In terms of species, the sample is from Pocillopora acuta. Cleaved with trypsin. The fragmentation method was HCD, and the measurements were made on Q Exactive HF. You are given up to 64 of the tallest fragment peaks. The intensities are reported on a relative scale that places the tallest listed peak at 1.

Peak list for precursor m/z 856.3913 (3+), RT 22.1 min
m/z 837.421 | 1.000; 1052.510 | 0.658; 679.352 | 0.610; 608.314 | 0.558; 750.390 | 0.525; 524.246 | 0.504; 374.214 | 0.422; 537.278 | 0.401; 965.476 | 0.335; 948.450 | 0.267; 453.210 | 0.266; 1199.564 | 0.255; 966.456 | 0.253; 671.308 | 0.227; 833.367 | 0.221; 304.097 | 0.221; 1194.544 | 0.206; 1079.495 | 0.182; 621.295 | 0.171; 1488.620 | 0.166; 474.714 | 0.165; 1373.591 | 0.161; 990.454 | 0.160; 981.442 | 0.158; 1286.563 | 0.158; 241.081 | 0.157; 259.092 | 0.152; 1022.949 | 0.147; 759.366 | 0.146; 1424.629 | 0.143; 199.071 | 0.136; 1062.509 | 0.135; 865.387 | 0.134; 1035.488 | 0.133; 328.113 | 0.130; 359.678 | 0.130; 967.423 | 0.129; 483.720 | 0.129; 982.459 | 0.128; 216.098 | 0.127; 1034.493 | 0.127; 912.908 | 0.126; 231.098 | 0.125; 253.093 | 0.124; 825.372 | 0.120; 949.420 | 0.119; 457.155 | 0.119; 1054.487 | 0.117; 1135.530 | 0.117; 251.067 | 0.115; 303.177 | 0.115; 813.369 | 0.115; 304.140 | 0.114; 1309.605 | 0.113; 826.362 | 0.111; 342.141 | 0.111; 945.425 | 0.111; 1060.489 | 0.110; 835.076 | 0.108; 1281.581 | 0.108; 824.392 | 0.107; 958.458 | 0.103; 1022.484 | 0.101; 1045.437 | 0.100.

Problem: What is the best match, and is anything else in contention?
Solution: {"SIHDAPPM(+15.99)TLDSSM(+15.99)SQSAAAYAQR": "99%"}

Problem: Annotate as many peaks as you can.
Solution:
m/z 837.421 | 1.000 [y8+]; 1052.510 | 0.658 [y10+]; 679.352 | 0.610 [y6+]; 608.314 | 0.558 [y5+]; 750.390 | 0.525 [y7+]; 524.246 | 0.504 [b5+]; 374.214 | 0.422 [y3+]; 537.278 | 0.401 [y4+]; 965.476 | 0.335 [y9+]; 948.450 | 0.267 [y9-NH3+]; 453.210 | 0.266 [b4+]; 1199.564 | 0.255 [?]; 966.456 | 0.253 [?]; 671.308 | 0.227 [int. PPM(+15.99)TLD]; 833.367 | 0.221 [?]; 304.097 | 0.221 [?]; 1194.544 | 0.206 [b11+]; 1079.495 | 0.182 [?]; 621.295 | 0.171 [b6+]; 1488.620 | 0.166 [?]; 474.714 | 0.165 [b9-H2O++]; 1373.591 | 0.161 [?]; 990.454 | 0.160 [?]; 981.442 | 0.158 [?]; 1286.563 | 0.158 [?]; 241.081 | 0.157 [?]; 259.092 | 0.152 [?]; 1022.949 | 0.147 [?]; 759.366 | 0.146 [?]; 1424.629 | 0.143 [y14-CH4SO+]; 199.071 | 0.136 [?]; 1062.509 | 0.135 [?]; 865.387 | 0.134 [b8+]; 1035.488 | 0.133 [y10-NH3+]; 328.113 | 0.130 [?]; 359.678 | 0.130 [b7++]; 967.423 | 0.129 [?]; 483.720 | 0.129 [b9++]; 982.459 | 0.128 [?]; 216.098 | 0.127 [int. SQ]; 1034.493 | 0.127 [y10-H2O+]; 912.908 | 0.126 [?]; 231.098 | 0.125 [?]; 253.093 | 0.124 [int. HD]; 825.372 | 0.120 [?]; 949.420 | 0.119 [?]; 457.155 | 0.119 [?]; 1054.487 | 0.117 [?]; 1135.530 | 0.117 [?]; 251.067 | 0.115 [?]; 303.177 | 0.115 [y2+]; 813.369 | 0.115 [?]; 304.140 | 0.114 [?]; 1309.605 | 0.113 [y13-CH4SO+]; 826.362 | 0.111 [?]; 342.141 | 0.111 [?]; 945.425 | 0.111 [?]; 1060.489 | 0.110 [?]; 835.076 | 0.108 [?]; 1281.581 | 0.108 [b12+]; 824.392 | 0.107 [?]; 958.458 | 0.103 [?]; 1022.484 | 0.101 [?]; 1045.437 | 0.100 [?].